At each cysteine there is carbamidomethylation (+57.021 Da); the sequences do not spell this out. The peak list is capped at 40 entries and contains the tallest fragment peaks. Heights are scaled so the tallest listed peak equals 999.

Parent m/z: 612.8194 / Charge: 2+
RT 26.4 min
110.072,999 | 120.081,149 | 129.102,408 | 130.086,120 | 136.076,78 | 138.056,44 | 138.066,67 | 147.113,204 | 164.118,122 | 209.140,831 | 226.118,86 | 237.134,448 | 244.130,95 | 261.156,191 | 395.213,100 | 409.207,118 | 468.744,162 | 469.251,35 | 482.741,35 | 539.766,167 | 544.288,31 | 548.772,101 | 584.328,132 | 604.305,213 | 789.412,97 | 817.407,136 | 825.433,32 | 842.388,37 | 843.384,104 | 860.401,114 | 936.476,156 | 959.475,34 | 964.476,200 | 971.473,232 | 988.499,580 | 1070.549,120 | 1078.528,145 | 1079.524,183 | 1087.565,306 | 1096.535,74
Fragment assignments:
147.113	y1 +K
261.156	y2 +N
825.433	y6
988.499	y7 +Y
1087.565	y8 +V
544.288	y8++
237.134	b2 +HV
817.407	b6
409.207	b6++
964.476	b7 +F
482.741	b7++
1078.528	b8 +N
539.766	b8++
129.102	y1-H2O
130.086	y1-NH3
244.130	y2-NH3
971.473	y7-NH3
1070.549	y8-NH3
209.140	a2
789.412	a6
936.476	a7
604.305	prec-NH3++
110.072	imm H
120.081	imm F
136.076	imm Y
1079.524	b8 iso1
Putative peptide: HVYRNFFNK
Conf.: firm
PTMs: none; Molecular formula: C58H81N17O13; Monoisotopic mass: 1223.6200 Da; Explained intensity: 84%; Backbone bonds with an ion: 6 of 8; Protein match: DNA excision repair protein ERCC-5 (ERCC5, P28715); Protein positions: 820-828; Order not fixed by the main ion series: R4-F6

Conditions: This one is from Homo sapiens. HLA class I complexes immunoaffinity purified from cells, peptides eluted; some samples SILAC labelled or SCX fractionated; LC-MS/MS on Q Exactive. Sample details: strain: SUP-B15; material: cells; extract: HLA class I bound peptides (immunoprecipitation); method: Q Exactive. Which fragmentation method? HCD.